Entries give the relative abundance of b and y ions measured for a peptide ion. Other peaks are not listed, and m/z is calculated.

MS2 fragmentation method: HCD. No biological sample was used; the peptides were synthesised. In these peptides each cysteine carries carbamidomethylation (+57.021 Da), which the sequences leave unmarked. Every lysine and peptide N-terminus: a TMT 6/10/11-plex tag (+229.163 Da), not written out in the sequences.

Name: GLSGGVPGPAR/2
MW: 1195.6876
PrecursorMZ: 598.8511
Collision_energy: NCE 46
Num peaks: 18
175.12 60 y1
246.16 2 y2
287.19 34 b1
327.19 3 y7^2
343.21 8 y3
400.23 3 y4
400.28 17 b2
487.31 12 b3
497.28 43 y5
544.33 22 b4
596.35 3 y6
601.35 100 b5
653.37 4 y7
700.42 31 b6
710.39 7 y8
797.43 11 y9
854.49 9 b8
910.51 3 y10

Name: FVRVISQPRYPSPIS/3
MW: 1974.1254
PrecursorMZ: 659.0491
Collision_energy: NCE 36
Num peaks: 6
316.19 75 y3
316.71 75 b3^2
530.33 100 b7^2
656.91 25 b9^2
830.48 75 b12^2
916.49 50 y8

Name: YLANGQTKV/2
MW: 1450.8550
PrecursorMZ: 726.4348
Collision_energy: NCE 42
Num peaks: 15
393.23 100 b1
475.34 24 y2
506.32 57 b2
576.39 23 y3
577.35 25 b3
667.90 5 b8^2
691.40 18 b4
704.45 8 y4
748.42 13 b5
761.47 17 y5
875.51 17 y6
876.48 19 b6
946.55 16 y7
977.53 7 b7
1059.64 9 y8

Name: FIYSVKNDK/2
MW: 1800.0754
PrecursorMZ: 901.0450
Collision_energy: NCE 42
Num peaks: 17
376.28 72 y1
377.24 100 b1
490.32 46 b2
491.30 13 y2
531.34 3 y5^2
605.35 18 y3
653.39 19 b3
656.39 4 y7^2
713.41 7 b8^2
740.42 28 b4
839.49 8 b5
962.60 11 y4
1061.67 6 y5
1148.70 7 y6
1196.74 3 b6
1311.77 8 y7
1425.81 5 b8

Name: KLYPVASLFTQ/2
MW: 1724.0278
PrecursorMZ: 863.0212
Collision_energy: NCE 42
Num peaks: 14
147.08 51 y1
248.12 45 y2
395.19 2 y3
530.35 100 b5^2
565.87 98 b6^2
587.43 55 b1
609.39 65 b7^2
665.93 3 b8^2
700.51 34 b2
863.58 42 b3
960.63 3 b4
1059.70 9 b5
1130.73 8 b6
1217.77 9 b7

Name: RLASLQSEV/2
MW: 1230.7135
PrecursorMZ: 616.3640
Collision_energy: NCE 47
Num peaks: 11
118.09 37 y1
329.22 93 b4^2
385.76 32 b5^2
386.27 57 b1
449.79 100 b6^2
493.30 14 b7^2
499.36 12 b2
570.39 21 b3
657.42 64 b4
770.51 53 b5
898.57 16 b6

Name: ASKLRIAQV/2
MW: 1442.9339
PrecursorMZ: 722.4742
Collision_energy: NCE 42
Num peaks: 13
246.14 10 y2
301.21 60 b1
388.24 24 b2
429.79 14 b4^2
507.84 100 b5^2
564.39 19 b6^2
572.37 12 y8^2
599.91 59 b7^2
663.93 50 b8^2
699.45 36 y6
745.50 24 b3
1056.71 21 y7
1143.74 41 y8

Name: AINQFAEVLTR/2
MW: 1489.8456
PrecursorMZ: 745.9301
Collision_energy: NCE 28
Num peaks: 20
175.12 67 y1
276.17 14 y2
301.21 84 b1
389.25 17 y3
414.29 74 b2
488.32 100 y4
528.33 24 b3
617.36 9 y5
656.39 39 b4
688.40 23 y6
803.46 25 b5
835.47 30 y7
874.50 19 b6
963.53 19 y8
1003.54 68 b7
1077.57 41 y9
1102.61 27 b8
1190.65 30 y10
1215.69 18 b9
1316.74 16 b10

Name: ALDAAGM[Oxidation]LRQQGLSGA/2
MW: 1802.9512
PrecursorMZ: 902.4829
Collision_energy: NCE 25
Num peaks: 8
301.21 22 b1
414.29 22 b2
529.32 100 b3
671.39 11 b5
785.93 33 b13^2
829.45 22 b14^2
857.96 22 b15^2
1275.65 33 y13

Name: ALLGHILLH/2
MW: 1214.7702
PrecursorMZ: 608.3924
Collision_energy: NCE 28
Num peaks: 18
156.08 100 y1
269.16 27 y2
301.21 1 b1
361.23 21 b5^2
382.24 10 y3
414.29 3 b2
417.77 34 b6^2
474.32 59 b7^2
495.33 3 y4
527.38 3 b3
530.86 29 b8^2
584.40 5 b4
689.41 1 y6
721.46 18 b5
834.54 18 b6
915.58 1 y8
947.62 30 b7
1060.71 32 b8